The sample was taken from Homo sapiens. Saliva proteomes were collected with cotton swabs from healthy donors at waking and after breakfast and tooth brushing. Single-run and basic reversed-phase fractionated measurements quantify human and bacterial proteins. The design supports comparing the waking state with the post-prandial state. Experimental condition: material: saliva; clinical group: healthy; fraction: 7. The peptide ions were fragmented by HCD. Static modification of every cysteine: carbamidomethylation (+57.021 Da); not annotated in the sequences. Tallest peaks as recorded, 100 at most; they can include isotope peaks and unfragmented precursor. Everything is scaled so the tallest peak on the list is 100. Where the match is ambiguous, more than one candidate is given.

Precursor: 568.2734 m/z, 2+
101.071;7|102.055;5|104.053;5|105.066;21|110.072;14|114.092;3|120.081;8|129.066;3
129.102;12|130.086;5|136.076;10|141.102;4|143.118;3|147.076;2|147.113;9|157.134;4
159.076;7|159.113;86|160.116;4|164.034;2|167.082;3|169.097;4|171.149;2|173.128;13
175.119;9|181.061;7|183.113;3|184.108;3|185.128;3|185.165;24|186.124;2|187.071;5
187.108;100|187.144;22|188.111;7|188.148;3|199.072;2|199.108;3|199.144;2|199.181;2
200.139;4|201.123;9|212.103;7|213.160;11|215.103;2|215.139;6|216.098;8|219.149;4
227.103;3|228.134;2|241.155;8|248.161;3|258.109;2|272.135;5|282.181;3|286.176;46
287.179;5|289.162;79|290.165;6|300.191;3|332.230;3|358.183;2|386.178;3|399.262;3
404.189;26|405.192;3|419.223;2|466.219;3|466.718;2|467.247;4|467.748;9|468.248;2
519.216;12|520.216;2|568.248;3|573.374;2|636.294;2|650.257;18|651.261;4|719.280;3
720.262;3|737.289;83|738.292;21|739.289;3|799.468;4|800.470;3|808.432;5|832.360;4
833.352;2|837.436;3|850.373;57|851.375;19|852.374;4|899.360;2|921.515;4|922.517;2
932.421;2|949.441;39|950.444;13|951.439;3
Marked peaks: 175.119 is y1 +R; 289.162 is y2 +N; 404.189 is y3 +N[Deamidated]; 519.216 is y4 +D; 650.257 is y5 +M; 737.289 is y6 +S; 850.373 is y7 +L; 949.441 is y8 +V; 187.108 is b2 +SV; 286.176 is b3 +V; 399.262 is b4 +L; 272.135 is y2-NH3; 386.178 is y3-H2O; 719.280 is y6-H2O; 720.262 is y6-NH3; 832.360 is y7-H2O; 833.352 is y7-NH3; 932.421 is y8-NH3; 466.219 is y8-H2O 2+; 169.097 is b2-H2O; 159.113 is a2; 171.149 is internal-VV-CO; 173.128 is internal-LS-CO; 183.113 is internal-LS-H2O; 185.165 is internal-VL-CO; 199.144 is internal-VV; 201.123 is internal-LS; 213.160 is internal-VL; 282.181 is internal-VLS-H2O; 300.191 is internal-VLS; 104.053 is immonium M; 160.116 is a2 13C; 188.111 is b2 13C; 287.179 is b3 13C; 290.165 is y2 13C; 405.192 is y3 13C; 466.718 is y8-H2O 2+ 13C; 520.216 is y4 13C; 651.261 is y5 13C; 738.292 is y6 13C; 739.289 is y6 13C2; 851.375 is y7 13C; 852.374 is y7 13C2; 950.444 is y8 13C; 951.439 is y8 13C2
Rank 1: SVVLSMDN[Deamidated]NR 99%
Modified residues: deamidation on N8
Calculated mass: 1134.5339 Da
Bond coverage: 8 of 9
Order not fixed by the main ion series: S1-V2